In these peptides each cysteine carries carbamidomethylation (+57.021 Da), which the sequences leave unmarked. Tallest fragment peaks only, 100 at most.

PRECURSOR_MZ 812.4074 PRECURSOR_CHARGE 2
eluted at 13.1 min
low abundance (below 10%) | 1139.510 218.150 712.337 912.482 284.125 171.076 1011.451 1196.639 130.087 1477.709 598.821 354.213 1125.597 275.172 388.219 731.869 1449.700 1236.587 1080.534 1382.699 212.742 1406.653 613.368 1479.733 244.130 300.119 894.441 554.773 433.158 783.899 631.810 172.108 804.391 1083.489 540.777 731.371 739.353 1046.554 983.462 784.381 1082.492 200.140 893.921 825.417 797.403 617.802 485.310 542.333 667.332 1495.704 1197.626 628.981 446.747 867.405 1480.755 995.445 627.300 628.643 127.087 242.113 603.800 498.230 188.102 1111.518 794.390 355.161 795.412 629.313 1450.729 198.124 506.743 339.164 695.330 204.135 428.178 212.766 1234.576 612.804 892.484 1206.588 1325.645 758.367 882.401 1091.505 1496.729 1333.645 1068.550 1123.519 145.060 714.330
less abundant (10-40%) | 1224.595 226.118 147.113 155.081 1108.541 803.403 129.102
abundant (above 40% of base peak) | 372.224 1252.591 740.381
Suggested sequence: GSPGEAGRP(+15.99)GEAGLPGAK (prob. 75%)
Neutral mass: 1622.800 Da
Annotation: [(147.113, "y1"), (218.150, "y2"), (275.172, "y3"), (372.224, "y4"), (485.310, "y5"), (542.333, "y6"), (613.368, "y7"), (912.482, "y10"), (1125.597, "y12"), (1196.639, "y13"), (598.821, "y13^2"), (1382.699, "y15"), (1479.733, "y16"), (740.381, "y16^2"), (783.899, "y17^2"), (145.060, "b2"), (242.113, "b3"), (428.178, "b5"), (712.337, "b8"), (882.401, "b10"), (1011.451, "b11"), (1082.492, "b12"), (1139.510, "b13"), (1252.591, "b14"), (1406.653, "b16"), (1477.709, "b17"), (739.353, "b17^2"), (129.102, "y1-H2O"), (130.087, "y1-NH3"), (200.140, "y2-H2O"), (354.213, "y4-H2O"), (731.371, "y16-H2O^2"), (731.869, "y16-NH3^2"), (1234.576, "b14-H2O"), (617.802, "b14-H2O^2"), (695.330, "b16-NH3^2"), (1111.518, "a13"), (1224.595, "a14"), (1449.700, "a17"), (803.403, "p-H2O^2"), (127.087, "PG-CO internal"), (155.081, "PG internal"), (171.076, "P(+15.99)G internal"), (226.118, "PGA internal"), (284.125, "PGE internal"), (300.119, "P(+15.99)GE internal"), (355.161, "PGEA internal"), (1083.489, "b12+i")]

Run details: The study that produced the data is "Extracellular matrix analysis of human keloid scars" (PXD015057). The sample was sourced from Homo sapiens. Conditions of this sample: material: dermis (de-epithelialized skin); extract: 4 M guanidine hydrochloride (integral ECM fraction). The protease here was trypsin. MS used: Q Exactive.